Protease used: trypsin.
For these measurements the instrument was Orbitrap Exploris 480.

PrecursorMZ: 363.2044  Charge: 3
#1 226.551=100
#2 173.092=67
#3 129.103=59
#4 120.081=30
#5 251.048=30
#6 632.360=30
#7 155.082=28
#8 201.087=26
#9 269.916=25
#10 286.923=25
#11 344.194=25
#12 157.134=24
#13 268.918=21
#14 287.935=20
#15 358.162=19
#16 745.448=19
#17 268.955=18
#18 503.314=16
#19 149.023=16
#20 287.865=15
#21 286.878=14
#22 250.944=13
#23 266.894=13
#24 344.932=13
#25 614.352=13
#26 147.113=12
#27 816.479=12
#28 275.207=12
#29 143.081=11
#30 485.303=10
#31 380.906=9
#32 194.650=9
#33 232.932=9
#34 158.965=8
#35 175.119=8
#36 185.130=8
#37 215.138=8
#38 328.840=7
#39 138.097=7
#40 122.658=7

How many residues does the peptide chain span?
10 residues in total.

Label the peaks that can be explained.
147.113 is y(1), 275.207 is y(2), 194.650 is y(3)^2+, 503.314 is y(4), 632.360 is y(5), 745.448 is y(6), 816.479 is y(7), 201.087 is b(2), 129.103 is y(1)-H2O, 485.303 is y(4)-H2O, 614.352 is y(5)-H2O, 173.092 is a(2), 358.162 is int IED

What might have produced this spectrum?
AEAAIEDLKK (99%)

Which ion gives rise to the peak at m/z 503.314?
It is y(4) at m/z 503.314: the last 4 residues (DLKK), charge 1+.